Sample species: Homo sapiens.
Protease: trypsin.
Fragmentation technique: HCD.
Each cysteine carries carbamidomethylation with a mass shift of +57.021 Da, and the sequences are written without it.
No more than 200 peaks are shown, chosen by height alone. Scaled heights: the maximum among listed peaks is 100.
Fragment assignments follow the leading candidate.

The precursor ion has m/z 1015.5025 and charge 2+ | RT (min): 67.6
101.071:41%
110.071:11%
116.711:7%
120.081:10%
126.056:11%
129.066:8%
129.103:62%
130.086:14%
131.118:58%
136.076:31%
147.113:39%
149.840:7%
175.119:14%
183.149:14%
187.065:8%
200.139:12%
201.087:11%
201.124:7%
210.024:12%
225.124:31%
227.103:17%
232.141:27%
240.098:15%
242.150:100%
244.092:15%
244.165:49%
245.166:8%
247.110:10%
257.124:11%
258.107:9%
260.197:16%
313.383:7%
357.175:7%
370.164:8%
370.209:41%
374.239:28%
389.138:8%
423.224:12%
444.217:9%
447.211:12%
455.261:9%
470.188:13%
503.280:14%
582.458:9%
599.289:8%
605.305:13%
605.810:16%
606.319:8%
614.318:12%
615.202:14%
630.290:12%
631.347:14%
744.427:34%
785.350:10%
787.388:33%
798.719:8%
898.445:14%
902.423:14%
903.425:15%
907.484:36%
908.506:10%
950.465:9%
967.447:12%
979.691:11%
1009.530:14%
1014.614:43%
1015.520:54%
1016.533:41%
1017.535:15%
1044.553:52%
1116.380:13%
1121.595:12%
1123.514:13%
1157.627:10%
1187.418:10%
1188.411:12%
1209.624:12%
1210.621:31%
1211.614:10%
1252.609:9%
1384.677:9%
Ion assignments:
m/z 147.113: y1 +K
m/z 260.197: y2 +L
m/z 374.239: y3 +N
m/z 503.280: y4 +E
m/z 631.347: y5 +Q
m/z 744.427: y6 +L
m/z 907.484: y7 +Y
m/z 1044.553: y8 +H
m/z 1157.627: y9 +I
m/z 242.150: b2 +IQ
m/z 370.209: b3 +Q
m/z 630.290: b5 +ME
m/z 1123.514: b9
m/z 129.103: y1-H2O
m/z 130.086: y1-NH3
m/z 614.318: y5-NH3
m/z 950.465: y15-NH3++
m/z 225.124: b2-NH3
m/z 357.175: int(NEI)
m/z 101.071: Q immonium
m/z 110.071: H immonium
m/z 136.076: Y immonium
ID: IQQMENEIHYLQENLK
Match probability: 0.99
Molecular formula: C88H140N24O29S
Monoisotopic mass: 2028.9939 Da
Organism: Homo sapiens
Neutral mass: 2028.990 Da